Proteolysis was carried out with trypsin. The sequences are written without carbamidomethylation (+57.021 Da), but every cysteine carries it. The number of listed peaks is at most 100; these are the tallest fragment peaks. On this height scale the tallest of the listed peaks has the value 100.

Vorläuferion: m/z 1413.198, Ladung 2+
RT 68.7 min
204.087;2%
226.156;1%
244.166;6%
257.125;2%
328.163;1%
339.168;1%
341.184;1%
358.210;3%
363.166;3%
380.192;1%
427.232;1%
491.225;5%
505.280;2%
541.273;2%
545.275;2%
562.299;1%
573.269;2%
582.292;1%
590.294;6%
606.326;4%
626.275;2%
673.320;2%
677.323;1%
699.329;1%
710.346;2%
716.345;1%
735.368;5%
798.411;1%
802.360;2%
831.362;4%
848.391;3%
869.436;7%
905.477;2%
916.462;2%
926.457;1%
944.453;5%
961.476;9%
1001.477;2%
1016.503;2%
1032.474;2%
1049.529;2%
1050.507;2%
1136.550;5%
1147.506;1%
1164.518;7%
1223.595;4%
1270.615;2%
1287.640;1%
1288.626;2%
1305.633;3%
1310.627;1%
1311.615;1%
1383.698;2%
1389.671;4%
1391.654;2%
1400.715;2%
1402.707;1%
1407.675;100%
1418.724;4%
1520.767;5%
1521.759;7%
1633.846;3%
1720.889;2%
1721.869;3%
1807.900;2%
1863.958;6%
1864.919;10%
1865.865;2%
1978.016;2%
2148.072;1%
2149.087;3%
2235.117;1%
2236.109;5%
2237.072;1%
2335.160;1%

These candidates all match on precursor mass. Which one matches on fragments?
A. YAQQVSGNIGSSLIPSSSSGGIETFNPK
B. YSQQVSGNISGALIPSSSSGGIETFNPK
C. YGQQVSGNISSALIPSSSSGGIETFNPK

It is A, YAQQVSGNIGSSLIPSSSSGGIETFNPK. Matched ions (b and y): 28 for A, 15 for B and 15 for C.

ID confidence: 99%
Peak labels:
226.156 → y2-18
244.166 → y2
257.125 → internal QQ
328.163 → internal AQQ
341.184 → y3-17
358.210 → y3
363.166 → b3
427.232 → internal AQQV
491.225 → b4
505.280 → y4
562.299 → a5
573.269 → b5-17
590.294 → b5
606.326 → y5
677.323 → b6
716.345 → b7-18
735.368 → y6
831.362 → b8-17
848.391 → b8
905.477 → y8
944.453 → b9-17
961.476 → b9
1001.477 → b10-17
1049.529 → y10
1136.550 → y11
1223.595 → y12
1287.640 → b13-18
1288.626 → b13-17
1305.633 → b13
1310.627 → y13
1389.671 → y14-18
1400.715 → b14-18
1407.675 → y14
1418.724 → b14
1520.767 → y15
1521.759 → y15 iso1
1633.846 → y16
1720.889 → y17
1807.900 → y18
1864.919 → y19
1978.016 → y20
2149.087 → y22
2236.109 → y23
2335.160 → y24